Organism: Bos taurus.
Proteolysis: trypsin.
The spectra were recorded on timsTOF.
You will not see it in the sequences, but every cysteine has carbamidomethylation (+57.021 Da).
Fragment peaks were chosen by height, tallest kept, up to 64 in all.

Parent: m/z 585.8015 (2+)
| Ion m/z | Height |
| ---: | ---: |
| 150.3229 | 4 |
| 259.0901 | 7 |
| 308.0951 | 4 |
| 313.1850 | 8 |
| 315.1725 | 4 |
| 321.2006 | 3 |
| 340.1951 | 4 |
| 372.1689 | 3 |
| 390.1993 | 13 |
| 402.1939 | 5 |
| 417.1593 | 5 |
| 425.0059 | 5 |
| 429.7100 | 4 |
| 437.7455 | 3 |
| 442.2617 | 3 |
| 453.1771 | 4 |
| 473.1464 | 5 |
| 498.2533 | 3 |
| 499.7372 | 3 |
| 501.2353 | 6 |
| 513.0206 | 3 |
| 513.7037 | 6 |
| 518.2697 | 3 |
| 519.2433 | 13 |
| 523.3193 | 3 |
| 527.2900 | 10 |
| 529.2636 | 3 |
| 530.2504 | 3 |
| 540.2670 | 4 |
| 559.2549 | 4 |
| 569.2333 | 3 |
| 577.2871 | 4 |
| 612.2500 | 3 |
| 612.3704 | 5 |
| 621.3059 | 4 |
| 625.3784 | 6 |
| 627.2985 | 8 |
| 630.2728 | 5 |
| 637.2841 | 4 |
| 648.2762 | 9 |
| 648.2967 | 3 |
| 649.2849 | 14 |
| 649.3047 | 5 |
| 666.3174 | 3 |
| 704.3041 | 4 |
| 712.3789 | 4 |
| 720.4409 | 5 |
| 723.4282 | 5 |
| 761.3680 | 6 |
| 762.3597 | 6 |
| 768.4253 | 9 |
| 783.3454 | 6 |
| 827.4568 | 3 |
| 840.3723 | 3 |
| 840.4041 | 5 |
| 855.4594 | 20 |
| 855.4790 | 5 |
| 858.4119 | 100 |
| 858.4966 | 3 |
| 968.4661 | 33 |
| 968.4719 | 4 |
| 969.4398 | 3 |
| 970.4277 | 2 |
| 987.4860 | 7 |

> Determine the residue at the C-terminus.
K, lysine.

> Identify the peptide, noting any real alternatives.
ALQPLEEGEGK (99%)

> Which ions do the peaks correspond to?
259.0901  EE internal
313.1850  b(3)
390.1993  y(4)
429.7100  y(8)^2
501.2353  y(5)-H2O
519.2433  y(5)
523.3193  b(5)
577.2871  precursor-NH3^2
630.2728  y(6)-H2O
648.2762  y(6)
761.3680  y(7)
840.4041  y(8)-H2O
858.4119  y(8)
968.4661  y(9)-H2O
969.4398  y(9)-NH3

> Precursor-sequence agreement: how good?
The deviation from the calculated m/z of 585.8037 is -3.7 ppm.

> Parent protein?
Major vault protein (MVP, Q3SYU9), residues 336 to 346.

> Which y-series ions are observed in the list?
y4, y5, y6, y7 and y8.

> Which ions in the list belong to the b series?
b3 and b5.